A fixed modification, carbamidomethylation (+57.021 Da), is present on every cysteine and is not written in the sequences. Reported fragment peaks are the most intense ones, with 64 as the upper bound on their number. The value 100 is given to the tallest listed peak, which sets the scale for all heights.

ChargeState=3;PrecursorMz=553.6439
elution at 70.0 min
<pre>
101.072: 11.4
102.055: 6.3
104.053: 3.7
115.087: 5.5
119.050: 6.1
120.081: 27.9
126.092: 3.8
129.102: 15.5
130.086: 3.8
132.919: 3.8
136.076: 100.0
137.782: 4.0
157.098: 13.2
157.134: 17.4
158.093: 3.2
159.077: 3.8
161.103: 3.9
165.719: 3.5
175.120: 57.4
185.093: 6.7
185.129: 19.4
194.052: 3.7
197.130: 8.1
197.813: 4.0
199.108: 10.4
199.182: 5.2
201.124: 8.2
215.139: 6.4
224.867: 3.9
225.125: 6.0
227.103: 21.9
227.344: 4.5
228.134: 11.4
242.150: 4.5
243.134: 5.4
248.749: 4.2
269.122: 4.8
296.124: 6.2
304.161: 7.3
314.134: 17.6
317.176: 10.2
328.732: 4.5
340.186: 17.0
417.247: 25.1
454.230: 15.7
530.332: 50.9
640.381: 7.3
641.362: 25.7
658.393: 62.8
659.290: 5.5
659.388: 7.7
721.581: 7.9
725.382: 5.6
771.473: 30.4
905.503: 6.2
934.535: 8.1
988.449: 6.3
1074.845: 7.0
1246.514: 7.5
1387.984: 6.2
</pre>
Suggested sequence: IASPELNYLQLLER
Confidence: high
Calculated monoisotopic mass: 1657.9039 Da
Explained intensity: 75%
Bond coverage: 8 of 13
From protein: SAF domain protein (FUT82_11785, A0A0B7H211)
Measured neutral mass: 1657.910 Da
Order not fixed by the main ion series: I1-A2, S3-N7
Peak annotations:
* 175.12 = y1
* 304.16 = y2
* 417.25 = y3
* 530.33 = y4
* 658.39 = y5
* 771.47 = y6
* 934.54 = y7
* 185.13 = b2
* 725.38 = b7
* 158.09 = y1-NH3
* 640.38 = y5-H2O
* 641.36 = y5-NH3
* 157.13 = a2
* 157.10 = SP-CO internal
* 159.08 = AS internal
* 185.09 = SP internal
* 199.11 = PE-CO internal
* 215.14 = EL-CO internal
* 225.13 = EL-H2O internal
* 227.10 = PE internal
* 228.13 = LN internal
* 242.15 = LQ internal
* 243.13 = EL internal
* 296.12 = SPE-H2O internal
* 314.13 = SPE internal
* 340.19 = PEL internal
* 454.23 = PELN internal
* 101.07 = imm. Q
* 102.06 = imm. E
* 136.08 = imm. Y

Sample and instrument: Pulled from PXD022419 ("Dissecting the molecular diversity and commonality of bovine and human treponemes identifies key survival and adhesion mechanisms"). Sample conditions: material: cell pellet. Digestion protease: trypsin. MS instrument: Q Exactive.